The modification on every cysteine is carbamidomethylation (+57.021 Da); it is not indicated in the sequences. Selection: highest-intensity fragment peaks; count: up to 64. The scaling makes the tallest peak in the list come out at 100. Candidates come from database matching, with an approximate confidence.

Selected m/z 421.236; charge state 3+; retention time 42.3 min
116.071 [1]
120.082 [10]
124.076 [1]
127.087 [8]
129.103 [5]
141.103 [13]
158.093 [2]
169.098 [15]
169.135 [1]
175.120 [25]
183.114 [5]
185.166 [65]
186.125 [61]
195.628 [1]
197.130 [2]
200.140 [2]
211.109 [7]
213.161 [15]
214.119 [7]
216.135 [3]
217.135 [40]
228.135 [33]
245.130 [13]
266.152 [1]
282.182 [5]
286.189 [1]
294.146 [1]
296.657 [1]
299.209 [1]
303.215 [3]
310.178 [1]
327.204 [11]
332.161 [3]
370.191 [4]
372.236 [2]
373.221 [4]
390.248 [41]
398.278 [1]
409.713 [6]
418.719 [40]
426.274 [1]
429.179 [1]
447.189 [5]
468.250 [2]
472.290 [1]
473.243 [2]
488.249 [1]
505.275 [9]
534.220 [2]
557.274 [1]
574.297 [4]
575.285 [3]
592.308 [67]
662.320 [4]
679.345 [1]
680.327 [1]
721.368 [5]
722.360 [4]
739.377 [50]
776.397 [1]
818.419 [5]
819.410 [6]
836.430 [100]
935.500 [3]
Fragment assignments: y1 (175.12) | y2 (303.22) | y3 (390.25) | y3^2+ (195.63) | y4 (505.28) | y5 (592.31) | y5^2+ (296.66) | y6 (739.38) | y6^2+ (370.19) | y7 (836.43) | y7^2+ (418.72) | y8 (935.50) | y8^2+ (468.25) | b2 (213.16) | b3 (327.20) | b4 (426.27) | y1-17 (158.09) | y2-17 (286.19) | y3-18 (372.24) | y3-17 (373.22) | y4-17 (488.25) | y5-18 (574.30) | y5-17 (575.29) | y6-18 (721.37) | y7-18 (818.42) | y7-17 (819.41) | y7-18^2+ (409.71) | b3-17 (310.18) | a2 (185.17) | a3 (299.21) | a4 (398.28) | internal VP-28 (169.14) | internal NV-28 (186.13) | internal VP (197.13) | internal LN-28 (200.14) | internal NV (214.12) | internal SK (216.14) | internal PF-28 (217.14) | internal LN (228.14) | internal PF (245.13) | internal PFS (332.16) | internal PFSD (447.19) | internal PFSDS (534.22) | internal PFSDSK (662.32) | imm. F (120.08)
Best hit: VLNVPFSDSKR [confident, 99%]
Elemental formula: C56H92N16O17; Calculated mass: 1260.6826 Da; Intensity explained: 90%; Backbone bonds with an ion: 9 of 10; Protein match: Protein-arginine deiminase type-1 (PADI1, Q9ULC6); Organism: Homo sapiens

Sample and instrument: Organism of origin: Homo sapiens. Precursors were fragmented using HCD.